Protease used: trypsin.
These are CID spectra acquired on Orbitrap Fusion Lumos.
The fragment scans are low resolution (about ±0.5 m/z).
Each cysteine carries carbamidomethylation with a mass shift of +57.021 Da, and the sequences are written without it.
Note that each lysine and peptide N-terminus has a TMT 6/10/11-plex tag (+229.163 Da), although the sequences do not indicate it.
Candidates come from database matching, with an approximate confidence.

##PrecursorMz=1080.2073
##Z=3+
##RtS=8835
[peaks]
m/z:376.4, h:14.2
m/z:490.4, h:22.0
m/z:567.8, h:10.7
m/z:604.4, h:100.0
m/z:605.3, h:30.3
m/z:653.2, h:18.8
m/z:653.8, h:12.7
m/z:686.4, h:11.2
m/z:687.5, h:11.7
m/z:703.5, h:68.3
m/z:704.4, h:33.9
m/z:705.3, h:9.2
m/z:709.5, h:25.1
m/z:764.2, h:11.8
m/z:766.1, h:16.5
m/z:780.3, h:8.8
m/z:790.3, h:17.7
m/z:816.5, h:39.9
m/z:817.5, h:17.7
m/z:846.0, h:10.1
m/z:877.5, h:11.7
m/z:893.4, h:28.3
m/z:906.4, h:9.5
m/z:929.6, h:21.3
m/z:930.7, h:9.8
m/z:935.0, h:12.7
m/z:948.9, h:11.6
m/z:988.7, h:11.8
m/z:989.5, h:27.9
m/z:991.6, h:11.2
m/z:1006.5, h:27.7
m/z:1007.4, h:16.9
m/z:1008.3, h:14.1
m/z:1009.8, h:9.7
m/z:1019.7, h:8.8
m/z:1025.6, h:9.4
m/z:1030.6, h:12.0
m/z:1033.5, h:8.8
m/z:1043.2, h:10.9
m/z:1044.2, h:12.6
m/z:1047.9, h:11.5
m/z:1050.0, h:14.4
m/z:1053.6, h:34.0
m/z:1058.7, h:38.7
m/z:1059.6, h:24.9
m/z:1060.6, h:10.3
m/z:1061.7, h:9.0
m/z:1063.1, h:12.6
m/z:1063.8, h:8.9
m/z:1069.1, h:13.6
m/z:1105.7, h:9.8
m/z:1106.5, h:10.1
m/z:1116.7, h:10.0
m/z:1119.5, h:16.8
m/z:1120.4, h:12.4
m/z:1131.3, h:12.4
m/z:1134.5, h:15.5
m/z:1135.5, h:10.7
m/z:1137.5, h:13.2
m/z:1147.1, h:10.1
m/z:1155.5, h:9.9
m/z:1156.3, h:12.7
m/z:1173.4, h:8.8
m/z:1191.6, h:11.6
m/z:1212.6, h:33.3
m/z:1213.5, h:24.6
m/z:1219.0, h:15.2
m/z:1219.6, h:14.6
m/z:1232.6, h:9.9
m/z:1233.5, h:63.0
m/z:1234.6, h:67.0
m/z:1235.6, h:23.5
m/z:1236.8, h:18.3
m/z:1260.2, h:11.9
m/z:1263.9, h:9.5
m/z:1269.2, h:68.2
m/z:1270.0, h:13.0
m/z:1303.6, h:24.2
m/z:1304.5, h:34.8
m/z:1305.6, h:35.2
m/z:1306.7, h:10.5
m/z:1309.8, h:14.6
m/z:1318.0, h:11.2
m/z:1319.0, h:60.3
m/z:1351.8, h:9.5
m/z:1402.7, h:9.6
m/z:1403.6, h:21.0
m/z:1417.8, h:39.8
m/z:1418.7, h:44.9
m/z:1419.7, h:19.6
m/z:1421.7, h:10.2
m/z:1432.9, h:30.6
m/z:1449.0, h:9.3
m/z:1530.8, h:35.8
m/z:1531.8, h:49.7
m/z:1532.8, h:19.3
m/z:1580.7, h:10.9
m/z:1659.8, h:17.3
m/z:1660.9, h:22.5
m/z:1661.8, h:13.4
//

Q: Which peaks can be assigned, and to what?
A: y1 376.4, y2 490.4, y3 604.4, y4 703.5, y5 816.5, y6 929.6, y7 1058.7, y23^2 1449.0, b5 906.4, b7 1134.5, b8 1233.5, b10 1417.8, b11 1530.8, b12 1659.8, b18^2 1155.5, y4-NH3 686.4, a7 1106.5, y21^2 or b9 1304.5, y3 iso1 605.3, y4 iso1 704.4, y5 iso1 817.5, y6 iso1 930.7, y7 iso1 1059.6, b7 iso1 1135.5

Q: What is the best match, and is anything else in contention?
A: ICQDCDLVALLEDDSGM(ox)ELLVNNK (99%)